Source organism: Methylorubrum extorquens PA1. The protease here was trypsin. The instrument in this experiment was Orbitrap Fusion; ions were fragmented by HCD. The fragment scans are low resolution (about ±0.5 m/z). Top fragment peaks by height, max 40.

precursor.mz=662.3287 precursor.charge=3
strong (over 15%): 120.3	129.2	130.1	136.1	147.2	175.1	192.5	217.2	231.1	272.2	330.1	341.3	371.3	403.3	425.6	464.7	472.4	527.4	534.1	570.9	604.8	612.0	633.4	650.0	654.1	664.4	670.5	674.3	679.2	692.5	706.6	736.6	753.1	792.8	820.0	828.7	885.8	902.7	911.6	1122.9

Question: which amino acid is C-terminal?
R, that is, arginine.

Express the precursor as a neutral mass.
1983.964 Da, found by subtracting 1.00728 from the m/z and multiplying the difference by 3.

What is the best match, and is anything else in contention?
#1 TDLAIDAYSEFEKVMPR (prob. 99%)

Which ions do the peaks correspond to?
imm(F) = 120.3; imm(Y) = 136.1; y1+ = 175.1; b2+ = 217.2; y2+ = 272.2; b3+ = 330.1; y3+ = 403.3; b11-H2O++ = 604.8; y11++ = 679.2; y12++ = 736.6; y13++ = 792.8; y14++ = 828.7

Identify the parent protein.
Tetratricopeptide TPR_2 repeat protein (TK0001_2633, A0A2N9APG1), residues 235 to 251; number of other genes with the same peptide: 2.

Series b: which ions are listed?
b2 and b3.

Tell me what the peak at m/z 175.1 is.
m/z 175.1 is labelled y1+, which refers to the last residue (R), charge 1+.